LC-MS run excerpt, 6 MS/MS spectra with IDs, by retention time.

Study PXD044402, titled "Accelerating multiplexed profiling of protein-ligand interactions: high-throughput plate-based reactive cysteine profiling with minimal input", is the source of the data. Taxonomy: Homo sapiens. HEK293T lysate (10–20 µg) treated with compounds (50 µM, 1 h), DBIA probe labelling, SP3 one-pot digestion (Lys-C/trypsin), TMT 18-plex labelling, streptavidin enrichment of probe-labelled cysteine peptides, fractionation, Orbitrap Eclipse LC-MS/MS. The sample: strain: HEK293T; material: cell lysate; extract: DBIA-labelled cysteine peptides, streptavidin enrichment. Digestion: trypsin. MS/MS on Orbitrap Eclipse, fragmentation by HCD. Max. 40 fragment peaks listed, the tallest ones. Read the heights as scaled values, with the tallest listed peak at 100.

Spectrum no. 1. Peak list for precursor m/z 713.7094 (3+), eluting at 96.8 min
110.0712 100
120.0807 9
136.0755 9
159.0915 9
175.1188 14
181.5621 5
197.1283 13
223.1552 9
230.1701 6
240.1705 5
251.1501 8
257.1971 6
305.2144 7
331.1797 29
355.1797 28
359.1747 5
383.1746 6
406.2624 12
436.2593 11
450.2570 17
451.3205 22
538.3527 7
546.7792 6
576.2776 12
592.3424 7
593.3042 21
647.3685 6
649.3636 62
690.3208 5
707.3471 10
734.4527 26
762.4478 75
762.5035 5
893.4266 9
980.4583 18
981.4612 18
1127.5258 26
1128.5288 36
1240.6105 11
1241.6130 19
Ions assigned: 175.1188 y1, 593.3042 y5, 707.3471 y6, 893.4266 y7, 980.4583 y8, 1127.5258 y9, 1240.6105 y10, 406.2624 b1, 592.3424 b2, 649.3636 b3, 762.4478 b4, 450.2570 b5++, 576.2776 y5-NH3, 690.3208 y6-NH3, 734.4527 a4, 223.1552 int. LH-CO, 251.1501 int. LH, 110.0712 H immonium, 120.0807 F immonium, 136.0755 Y immonium, 159.0915 W immonium, 305.2144 whole tag, 981.4612 y8 iso1
Top candidate: (tmtpro)-TWGLHLFSWNPSYAR
Certainty: 99%
Modified residues: a TMTpro tag on the N-terminus; Elemental formula: C96[13C]7H144N24[15N]2O24; Mass error: +1.9 ppm; Intensity explained: 70%; Bond coverage: 11 of 14

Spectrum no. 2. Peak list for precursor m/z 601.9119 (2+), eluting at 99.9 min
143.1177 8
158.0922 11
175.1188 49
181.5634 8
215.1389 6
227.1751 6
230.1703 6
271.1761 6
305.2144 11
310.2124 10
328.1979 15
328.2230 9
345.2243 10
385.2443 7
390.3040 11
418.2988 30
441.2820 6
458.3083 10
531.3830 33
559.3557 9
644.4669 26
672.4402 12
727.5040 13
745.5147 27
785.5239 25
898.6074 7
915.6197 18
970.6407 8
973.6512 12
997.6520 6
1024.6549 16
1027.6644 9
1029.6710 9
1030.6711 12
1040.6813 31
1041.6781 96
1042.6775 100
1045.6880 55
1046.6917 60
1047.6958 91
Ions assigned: 175.1188 y1, 345.2243 y3, 458.3083 y4, 559.3557 y5, 672.4402 y6, 785.5239 y7, 418.2988 b1, 531.3830 b2, 644.4669 b3, 745.5147 b4, 915.6197 b6, 158.0922 y1-NH3, 271.1761 y2-NH3, 328.1979 y3-NH3, 441.2820 y4-NH3, 727.5040 b4-H2O, 390.3040 a1, 310.2124 int. LLT-H2O, 328.2230 int. LLT, 385.2443 int. LTLG, 305.2144 whole tag
Top candidate: (tmtpro)-ILLTLGIR
Certainty: 99%
Modified residues: a TMTpro tag on the N-terminus; Elemental formula: C50[13C]7H104N12[15N]2O13; Mass error: +0.8 ppm; Intensity explained: 39%; Bond coverage: 7 of 7

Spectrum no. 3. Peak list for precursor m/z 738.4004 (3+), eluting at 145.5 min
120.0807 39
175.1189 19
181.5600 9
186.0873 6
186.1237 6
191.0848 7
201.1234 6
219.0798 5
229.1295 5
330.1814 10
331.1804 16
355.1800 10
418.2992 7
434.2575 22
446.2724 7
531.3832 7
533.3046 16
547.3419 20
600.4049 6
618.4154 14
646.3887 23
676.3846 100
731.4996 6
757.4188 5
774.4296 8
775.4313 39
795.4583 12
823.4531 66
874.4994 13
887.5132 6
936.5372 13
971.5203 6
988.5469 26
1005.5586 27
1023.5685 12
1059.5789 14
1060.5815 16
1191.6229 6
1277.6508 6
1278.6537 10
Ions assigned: 175.1189 y1, 446.2724 y4, 533.3046 y5, 646.3887 y6, 775.4313 y7, 874.4994 y8, 988.5469 y9, 1059.5789 y10, 1277.6508 y12, 434.2575 b1, 547.3419 b2, 676.3846 b3, 823.4531 b4, 936.5372 b5, 1023.5685 b6, 229.1295 y2-NH3, 757.4188 y7-H2O, 971.5203 y9-NH3, 1005.5586 b6-H2O, 795.4583 a4, 186.0873 int. AN, 191.0848 int. SM-CO, 201.1234 int. LS, 219.0798 int. SM, 120.0807 F immonium, 1060.5815 y10 iso1
Top candidate: (tmtpro)-ELEFLSMANVELSSLAR
Certainty: 99%
Modified residues: a TMTpro tag on the N-terminus; Elemental formula: C91[13C]7H162N22[15N]2O31S; Mass error: +2.7 ppm; Intensity explained: 82%; Bond coverage: 14 of 16

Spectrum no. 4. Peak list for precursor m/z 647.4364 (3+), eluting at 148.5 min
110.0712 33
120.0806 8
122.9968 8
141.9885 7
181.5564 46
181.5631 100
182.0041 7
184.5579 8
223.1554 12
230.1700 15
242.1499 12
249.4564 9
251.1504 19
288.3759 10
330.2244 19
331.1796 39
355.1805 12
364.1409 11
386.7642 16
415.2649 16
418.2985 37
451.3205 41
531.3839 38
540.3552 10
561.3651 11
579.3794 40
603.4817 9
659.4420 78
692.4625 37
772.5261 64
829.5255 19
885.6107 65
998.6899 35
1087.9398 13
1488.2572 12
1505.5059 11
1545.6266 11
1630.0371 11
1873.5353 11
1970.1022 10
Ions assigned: 451.3205 y1, 579.3794 y2, 692.4625 y3, 829.5255 y4, 415.2649 y4++, 418.2985 b1, 531.3839 b2, 659.4420 b3, 772.5261 b4, 885.6107 b5, 998.6899 b6, 561.3651 y2-H2O, 223.1554 int. LH-CO, 242.1499 int. IQ, 251.1504 int. LH, 110.0712 H immonium
Top candidate: (tmtpro)-LIQLLLLHLQK(tmtpro)
Certainty: 99%
Modified residues: a TMTpro tag on the N-terminus and a TMTpro tag on K11; Elemental formula: C80[13C]14H164N18[15N]4O20; Mass error: +1.6 ppm; Intensity explained: 58%; Bond coverage: 10 of 10

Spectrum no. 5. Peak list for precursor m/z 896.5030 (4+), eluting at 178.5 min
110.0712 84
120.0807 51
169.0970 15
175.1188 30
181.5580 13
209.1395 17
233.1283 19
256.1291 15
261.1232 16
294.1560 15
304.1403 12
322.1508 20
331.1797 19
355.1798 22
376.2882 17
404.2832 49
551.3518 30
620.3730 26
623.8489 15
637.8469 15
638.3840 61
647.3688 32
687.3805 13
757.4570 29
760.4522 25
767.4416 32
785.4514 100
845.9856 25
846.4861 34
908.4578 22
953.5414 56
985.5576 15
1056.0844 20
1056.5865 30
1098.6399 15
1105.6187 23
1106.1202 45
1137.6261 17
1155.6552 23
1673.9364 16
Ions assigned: 175.1188 y1, 845.9856 y14++, 1056.0844 y18++, 1105.6187 y19++, 404.2832 b1, 551.3518 b2, 638.3840 b3, 785.4514 b4, 953.5414 b6, 1137.6261 b8, 637.8469 b9++, 687.3805 b10++, 985.5576 y8-NH3, 1098.6399 y9-NH3, 1673.9364 y14-NH3, 620.3730 b3-H2O, 767.4416 b4-H2O, 376.2882 a1, 757.4570 a4, 169.0970 int. PA, 233.1283 int. PY-CO, 256.1291 int. APS, 261.1232 int. PY, 304.1403 int. PSH-H2O, 322.1508 int. PSH, 110.0712 H immonium, 120.0807 F immonium, 846.4861 y14++ iso1, 1056.5865 y18++ iso1, 1106.1202 y19++ iso1
Top candidate: (tmtpro)-VFSFPAPSHVVTATFPYTTILSIWLATRR
Certainty: 90%
Modified residues: a TMTpro tag on the N-terminus; Elemental formula: C165[13C]7H261N39[15N]2O42; Mass error: +2.9 ppm; Intensity explained: 82%; Bond coverage: 11 of 28

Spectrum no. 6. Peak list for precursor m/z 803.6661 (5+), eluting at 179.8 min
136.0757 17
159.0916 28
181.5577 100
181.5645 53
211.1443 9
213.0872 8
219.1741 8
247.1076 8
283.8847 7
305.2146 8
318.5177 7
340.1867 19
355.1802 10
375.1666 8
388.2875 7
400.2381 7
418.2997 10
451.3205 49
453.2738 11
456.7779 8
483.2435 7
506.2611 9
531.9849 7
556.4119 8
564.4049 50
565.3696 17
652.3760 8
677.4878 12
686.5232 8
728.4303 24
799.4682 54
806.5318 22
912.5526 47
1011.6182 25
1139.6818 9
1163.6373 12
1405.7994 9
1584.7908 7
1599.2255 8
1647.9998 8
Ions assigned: 451.3205 y1, 564.4049 y2, 677.4878 y3, 806.5318 y4, 418.2997 b1, 565.3696 b2, 728.4303 b3, 799.4682 b4, 912.5526 b5, 1011.6182 b6, 1139.6818 b7, 211.1443 int. LP, 340.1867 int. PLE, 453.2738 int. LPLE, 506.2611 int. QYTL, 136.0757 Y immonium, 159.0916 W immonium, 305.2146 whole tag
Top candidate: (tmtpro)-IFYALVQYTLPLELINQQNLTEWIEILK(tmtpro)
Certainty: 90%
Modified residues: a TMTpro tag on the N-terminus and a TMTpro tag on K28; Elemental formula: C179[13C]14H303N37[15N]4O50; Mass error: +4.0 ppm; Intensity explained: 57%; Bond coverage: 11 of 27